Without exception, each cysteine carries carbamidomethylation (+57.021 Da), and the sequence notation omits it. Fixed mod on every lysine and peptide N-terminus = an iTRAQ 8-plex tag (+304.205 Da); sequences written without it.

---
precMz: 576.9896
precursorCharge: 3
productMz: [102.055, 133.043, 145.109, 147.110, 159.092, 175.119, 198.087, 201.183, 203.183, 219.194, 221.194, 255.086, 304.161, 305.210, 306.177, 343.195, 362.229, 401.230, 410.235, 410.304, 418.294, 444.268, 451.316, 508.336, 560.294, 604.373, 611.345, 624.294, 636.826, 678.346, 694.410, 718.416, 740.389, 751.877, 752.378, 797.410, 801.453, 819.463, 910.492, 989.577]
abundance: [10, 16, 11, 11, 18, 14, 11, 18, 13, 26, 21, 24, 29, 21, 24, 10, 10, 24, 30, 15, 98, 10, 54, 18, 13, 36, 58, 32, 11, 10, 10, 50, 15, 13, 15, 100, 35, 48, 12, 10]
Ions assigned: [(451.316, "y1 +K"), (611.345, "y2 +C"), (306.177, "y2(2+)"), (740.389, "y3 +E"), (797.410, "y4 +G"), (910.492, "y5 +L"), (418.294, "b1 +L"), (604.373, "b2 +W"), (718.416, "b3 +N"), (819.463, "b4 +T"), (989.577, "b6 +LG"), (801.453, "b4-H2O"), (102.055, "immonium E"), (133.043, "immonium C(cam)"), (159.092, "immonium W"), (305.210, "intact tag")]
Plausible peptides:
1) LWNTLGECK: 0.99
Modified residues: only the fixed ones
Formula: C63[13C]14H125N19[15N]2O21S
Calculated mass: 1727.9490 Da
Mass error: -1.2 ppm
From protein: Uncharacterized protein (PHATRDRAFT_28694, B7G365)
Position in protein: 136-144
Organism: Phaeodactylum tricornutum

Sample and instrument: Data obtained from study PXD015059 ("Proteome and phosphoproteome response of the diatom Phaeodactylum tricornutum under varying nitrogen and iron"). The biological material was derived from Phaeodactylum tricornutum. The sample: material: cells. The sample was digested using trypsin. Instrument of acquisition: LTQ Orbitrap Velos.